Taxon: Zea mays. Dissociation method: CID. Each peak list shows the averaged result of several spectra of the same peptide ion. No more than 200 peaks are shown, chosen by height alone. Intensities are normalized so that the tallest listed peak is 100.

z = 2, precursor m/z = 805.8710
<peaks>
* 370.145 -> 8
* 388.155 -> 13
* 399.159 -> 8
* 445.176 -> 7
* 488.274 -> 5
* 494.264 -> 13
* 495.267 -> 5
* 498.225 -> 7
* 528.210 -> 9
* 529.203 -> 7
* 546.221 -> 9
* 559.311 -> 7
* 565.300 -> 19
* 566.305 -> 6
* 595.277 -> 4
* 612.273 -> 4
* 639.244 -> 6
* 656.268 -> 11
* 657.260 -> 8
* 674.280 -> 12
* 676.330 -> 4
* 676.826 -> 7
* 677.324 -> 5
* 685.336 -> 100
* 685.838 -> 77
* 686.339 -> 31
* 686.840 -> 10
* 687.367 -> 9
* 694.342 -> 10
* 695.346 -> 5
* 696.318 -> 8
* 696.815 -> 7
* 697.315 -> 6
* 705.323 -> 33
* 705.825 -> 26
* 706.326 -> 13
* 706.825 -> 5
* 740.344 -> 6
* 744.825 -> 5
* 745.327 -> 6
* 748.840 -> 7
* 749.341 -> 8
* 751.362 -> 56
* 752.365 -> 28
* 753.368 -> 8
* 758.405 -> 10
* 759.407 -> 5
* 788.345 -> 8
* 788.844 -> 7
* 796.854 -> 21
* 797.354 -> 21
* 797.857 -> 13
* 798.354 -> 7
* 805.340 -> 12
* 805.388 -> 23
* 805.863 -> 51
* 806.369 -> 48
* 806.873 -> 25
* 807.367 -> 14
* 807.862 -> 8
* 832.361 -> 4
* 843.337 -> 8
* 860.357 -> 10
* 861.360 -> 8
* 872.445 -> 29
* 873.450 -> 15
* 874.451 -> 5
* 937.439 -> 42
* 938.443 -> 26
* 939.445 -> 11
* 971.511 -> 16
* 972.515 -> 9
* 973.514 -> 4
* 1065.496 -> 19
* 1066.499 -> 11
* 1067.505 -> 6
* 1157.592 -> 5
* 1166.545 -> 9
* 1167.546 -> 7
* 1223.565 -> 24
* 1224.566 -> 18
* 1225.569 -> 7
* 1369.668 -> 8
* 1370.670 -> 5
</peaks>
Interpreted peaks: 370.145 (b3-H2O), 388.155 (b3), 445.176 (b4), 494.264 (y4), 495.267 (y4 isotope), 528.210 (b5-H2O), 529.203 (b5-NH3), 546.221 (b5), 565.300 (y5), 566.305 (y5 isotope), 656.268 (b6-H2O), 657.260 (b6-NH3), 674.280 (b6), 676.330 (y6-H2O), 694.342 (y6), 695.346 (y6 isotope), 696.318 (y12-H2O++), 696.815 (y12-H2O++ isotope), 697.315 (y12-H2O++ 2nd isotope), 705.323 (y12++), 705.825 (y12++ isotope), 706.326 (y12++ 2nd isotope), 706.825 (y12++ 3rd isotope), 748.840 (y13++), 749.341 (y13++ isotope), 751.362 (y7), 752.365 (y7 isotope), 753.368 (y7 2nd isotope), 796.854 (p-H2O++), 797.354 (p-H2O++ isotope), 797.857 (p-H2O++ 2nd isotope), 798.354 (p-H2O++ 3rd isotope), 805.863 (p++), 806.369 (p++ isotope), 806.873 (p++ 2nd isotope), 807.367 (p++ 3rd isotope), 832.361 (a7), 843.337 (b7-NH3), 860.357 (b7), 861.360 (b7 isotope), 937.439 (y8), 938.443 (y8 isotope), 939.445 (y8 2nd isotope), 1065.496 (y9), 1066.499 (y9 isotope), 1067.505 (y9 2nd isotope), 1166.545 (y10), 1167.546 (y10 isotope), 1223.565 (y11), 1224.566 (y11 isotope), 1225.569 (y11 2nd isotope)
Peptide: NSWGTQWGEAGYVR, probability 99%
Elemental formula: C72H99N21O22
Monoisotopic mass: 1609.7274 Da
Backbone bonds with an ion: 10 of 13
Stretches of unproven order: G11-R14